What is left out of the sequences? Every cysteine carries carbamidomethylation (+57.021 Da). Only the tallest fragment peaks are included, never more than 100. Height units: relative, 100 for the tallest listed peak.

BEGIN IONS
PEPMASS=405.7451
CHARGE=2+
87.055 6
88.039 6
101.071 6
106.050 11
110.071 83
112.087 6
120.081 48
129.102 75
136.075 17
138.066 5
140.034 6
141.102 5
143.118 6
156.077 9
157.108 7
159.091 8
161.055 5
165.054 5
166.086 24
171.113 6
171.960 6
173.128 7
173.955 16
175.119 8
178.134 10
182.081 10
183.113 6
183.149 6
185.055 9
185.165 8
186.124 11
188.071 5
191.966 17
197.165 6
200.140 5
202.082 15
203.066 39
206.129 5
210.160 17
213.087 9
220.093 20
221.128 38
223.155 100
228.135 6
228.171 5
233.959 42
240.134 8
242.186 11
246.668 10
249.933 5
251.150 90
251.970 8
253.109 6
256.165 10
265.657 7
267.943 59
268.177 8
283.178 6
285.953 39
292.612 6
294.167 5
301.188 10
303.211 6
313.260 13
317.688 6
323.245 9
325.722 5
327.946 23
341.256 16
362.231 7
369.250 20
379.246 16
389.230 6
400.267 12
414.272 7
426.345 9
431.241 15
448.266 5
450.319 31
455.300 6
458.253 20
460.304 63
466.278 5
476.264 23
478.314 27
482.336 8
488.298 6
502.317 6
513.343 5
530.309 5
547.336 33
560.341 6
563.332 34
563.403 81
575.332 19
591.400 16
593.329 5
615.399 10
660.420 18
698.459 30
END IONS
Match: HIKVINS
Estimated probability: 98%
Also possible: none
Molecular formula: C36H63N11O10; Monoisotopic mass: 809.4759 Da; Error: -0.4 ppm; Backbone bonds with an ion: 5 of 6; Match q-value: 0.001; Measured neutral mass: 809.476 Da; Cleavage: one end was not made by the enzyme
Labelled peaks: 223.155 = a2, 251.150 = b2, 110.071 = imm H, 563.403 = a5, 460.304 = b4-H2O, 203.066 = y2-NH3, 450.319 = a4, 478.314 = b4, 220.093 = y2, 341.256 = internal IKV, 591.400 = b5, 379.246 = b3, 202.082 = y2-H2O, 106.050 = y1, 455.300 = internal KVIN, 560.341 = y5, 88.039 = y1-H2O, 87.055 = imm N

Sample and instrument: Sample source (organism): Caenorhabditis elegans. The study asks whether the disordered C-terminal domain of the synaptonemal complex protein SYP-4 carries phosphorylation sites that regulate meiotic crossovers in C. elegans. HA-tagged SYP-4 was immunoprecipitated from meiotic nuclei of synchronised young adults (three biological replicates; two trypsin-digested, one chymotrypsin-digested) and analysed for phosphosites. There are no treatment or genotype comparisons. The sample: strain: syp-4::ha(ie29); gfp::cosa-1(meIs8); genotype: HA-tagged SYP-4, GFP-tagged COSA-1; material: meiotic nuclei from germline; time: young adult (48 hours after L1); medium: peptone-enriched nematode growth medium with E. coli OP50; treatment: bait: anti-HA antibody (SYP-4::HA); extract: anti-HA immunoprecipitation, in-gel digestion. Proteins were cut into peptides with chymotrypsin.